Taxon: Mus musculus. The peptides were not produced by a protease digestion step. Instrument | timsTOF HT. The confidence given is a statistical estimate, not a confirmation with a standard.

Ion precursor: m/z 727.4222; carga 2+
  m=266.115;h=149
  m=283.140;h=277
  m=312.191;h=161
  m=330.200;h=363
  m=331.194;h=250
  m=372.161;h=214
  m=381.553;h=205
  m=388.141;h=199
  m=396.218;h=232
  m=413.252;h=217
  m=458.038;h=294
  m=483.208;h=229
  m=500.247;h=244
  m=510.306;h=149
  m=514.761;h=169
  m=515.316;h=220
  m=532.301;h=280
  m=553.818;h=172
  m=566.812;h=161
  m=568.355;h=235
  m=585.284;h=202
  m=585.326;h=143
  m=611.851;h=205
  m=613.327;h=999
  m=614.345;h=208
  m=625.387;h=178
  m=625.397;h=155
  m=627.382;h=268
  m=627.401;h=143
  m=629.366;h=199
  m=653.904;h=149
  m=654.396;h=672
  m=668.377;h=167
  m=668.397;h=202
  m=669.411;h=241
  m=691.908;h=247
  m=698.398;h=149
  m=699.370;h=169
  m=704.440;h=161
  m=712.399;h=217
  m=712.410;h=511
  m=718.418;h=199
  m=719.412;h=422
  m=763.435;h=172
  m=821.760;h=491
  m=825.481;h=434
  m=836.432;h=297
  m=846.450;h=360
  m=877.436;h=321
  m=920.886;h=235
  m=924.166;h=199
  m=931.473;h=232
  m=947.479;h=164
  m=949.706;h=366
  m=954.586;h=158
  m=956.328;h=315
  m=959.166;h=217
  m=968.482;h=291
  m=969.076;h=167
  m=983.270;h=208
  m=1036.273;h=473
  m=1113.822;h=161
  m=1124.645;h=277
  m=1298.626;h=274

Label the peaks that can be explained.
mz,ion
330.200,y3 +PIT
515.316,y5 +GK
629.366,y6 +N
954.586,y9 +LVI
627.382,y12 2+ +NGK
691.908,y13 2+ +E
500.247,b5
613.327,b6 +L
712.399,b7 +V
825.481,b8 +I
413.252,b8 2+
1124.645,b11 +NGK
312.191,y3-H2O
553.818,b11-H2O 2+
718.418,p-H2O 2+

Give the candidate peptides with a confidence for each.
AENGKLVINGKPIT
Reliability: 0.99

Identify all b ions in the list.
b5, b6, b7, b8 and b11.

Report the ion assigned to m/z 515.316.
The peak at m/z 515.316 belongs to y5, i.e. the last 5 residues (GKPIT), charge 1+.

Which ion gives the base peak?
m/z 613.327 is labelled b6, which refers to the first 6 residues (AENGKL), charge 1+.

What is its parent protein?
Glyceraldehyde-3-phosphate dehydrogenase (Gapdh, P16858), residues 60 to 73; it is shared, with other genes numbering 2.